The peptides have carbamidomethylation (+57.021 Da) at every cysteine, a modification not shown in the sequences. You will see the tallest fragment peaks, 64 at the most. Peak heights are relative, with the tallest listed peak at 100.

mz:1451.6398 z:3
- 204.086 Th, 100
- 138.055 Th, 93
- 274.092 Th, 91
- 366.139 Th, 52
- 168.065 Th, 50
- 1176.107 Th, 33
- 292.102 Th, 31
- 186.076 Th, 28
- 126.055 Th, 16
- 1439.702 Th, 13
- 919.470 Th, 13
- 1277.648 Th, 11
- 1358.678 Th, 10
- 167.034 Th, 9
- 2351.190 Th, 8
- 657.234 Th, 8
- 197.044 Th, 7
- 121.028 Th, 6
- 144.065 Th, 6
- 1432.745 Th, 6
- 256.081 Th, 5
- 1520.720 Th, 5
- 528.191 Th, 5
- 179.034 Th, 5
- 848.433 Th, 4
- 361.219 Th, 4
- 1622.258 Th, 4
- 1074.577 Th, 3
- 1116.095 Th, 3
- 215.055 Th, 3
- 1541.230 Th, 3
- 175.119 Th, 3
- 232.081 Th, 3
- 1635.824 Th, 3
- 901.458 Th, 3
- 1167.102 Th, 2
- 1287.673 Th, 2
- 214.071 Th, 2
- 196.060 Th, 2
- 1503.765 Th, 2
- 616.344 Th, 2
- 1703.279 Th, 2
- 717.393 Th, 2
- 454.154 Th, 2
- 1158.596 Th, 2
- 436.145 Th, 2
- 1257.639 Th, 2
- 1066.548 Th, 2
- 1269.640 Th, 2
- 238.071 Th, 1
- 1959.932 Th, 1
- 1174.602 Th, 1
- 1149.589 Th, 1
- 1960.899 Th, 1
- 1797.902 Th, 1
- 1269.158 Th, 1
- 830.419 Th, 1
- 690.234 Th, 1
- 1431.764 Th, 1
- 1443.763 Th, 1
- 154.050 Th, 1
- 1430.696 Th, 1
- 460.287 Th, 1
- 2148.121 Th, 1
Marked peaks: 204.086 [ox HexNAc]; 138.055 [ox HexNAc fragment]; 274.092 [ox NeuAc-H2O]; 366.139 [ox HexHexNAc]; 168.065 [ox HexNAc-2H2O]; 1176.107 [Y1^2]; 292.102 [ox NeuAc]; 186.076 [ox HexNAc-H2O]; 1439.702 [Y4^2]; 919.470 [b(8)]; 1277.648 [Y2^2]; 1358.678 [Y3^2]; 2351.190 [Y1]; 657.234 [ox HexHexNAcNeuAc]; 144.065 [ox HexNAc fragment]; 1520.720 [Y5^2]; 528.191 [ox Hex2HexNAc]; 848.433 [b(7)]; 361.219 [y(3)]; 1074.577 [Y0^2]; 175.119 [y(1)]; 901.458 [b(8)-H2O]; 1287.673 [b(12)]; 616.344 [b(5)]; 717.393 [b(6)]; 830.419 [b(7)-H2O]; 1443.763 [b(14)]; 460.287 [y(4)]; 2148.121 [Y0]
Candidate: KTLSWTMAPSALGVMN[Glycan:HexNAc4Hex5NeuAc2]VSVR
ID confidence: probable
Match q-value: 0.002

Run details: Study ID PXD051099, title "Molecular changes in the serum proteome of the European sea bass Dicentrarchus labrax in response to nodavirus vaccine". The sample derives from Dicentrarchus labrax. Proteolysis: trypsin. Recorded on Orbitrap Exploris 480.